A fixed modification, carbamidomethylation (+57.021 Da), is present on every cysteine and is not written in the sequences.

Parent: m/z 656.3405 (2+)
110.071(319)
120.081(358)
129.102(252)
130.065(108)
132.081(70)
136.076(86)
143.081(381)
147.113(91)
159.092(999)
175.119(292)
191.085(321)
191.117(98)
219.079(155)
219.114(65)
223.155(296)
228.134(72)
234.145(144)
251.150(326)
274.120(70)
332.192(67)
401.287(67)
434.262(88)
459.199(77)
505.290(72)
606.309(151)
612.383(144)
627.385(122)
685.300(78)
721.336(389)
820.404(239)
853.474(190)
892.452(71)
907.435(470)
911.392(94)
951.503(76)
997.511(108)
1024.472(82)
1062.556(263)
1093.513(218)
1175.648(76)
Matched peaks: y1 175.119 | y3 401.287 | y5 627.385 | y7 853.474 | y8++ 505.290 | b3 459.199 | b5 685.300 | b7 911.392 | b8 1024.472
Shortlist:
1. [Acetyl]-MERPEPELIR (90%)
Theoretical neutral mass: 1310.6653 Da
Intensity explained: 14%
Backbone bonds with an ion: 6 of 9
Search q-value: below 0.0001
Protein: Neuroglobin (NGB, Q9NPG2)
Species: Homo sapiens
Stretches of unproven order: M1-E2, P4-E5, P6-E7
Another precursor seems to contribute: HLGIVDAFQQGK, charge 2, m/z 656.85; its peaks: y1 147.113 | b2 251.150 | y3 332.192 | y8 892.452 | y10 1062.556 | y11 1175.648

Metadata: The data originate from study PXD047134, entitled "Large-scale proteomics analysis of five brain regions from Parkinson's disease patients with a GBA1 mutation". This one is from Homo sapiens. Sample details: material: brain tissue; clinical group: idiopathic Parkinson's disease. Digestion: trypsin. Mass spectrometer Q Exactive HF, fragmentation HCD.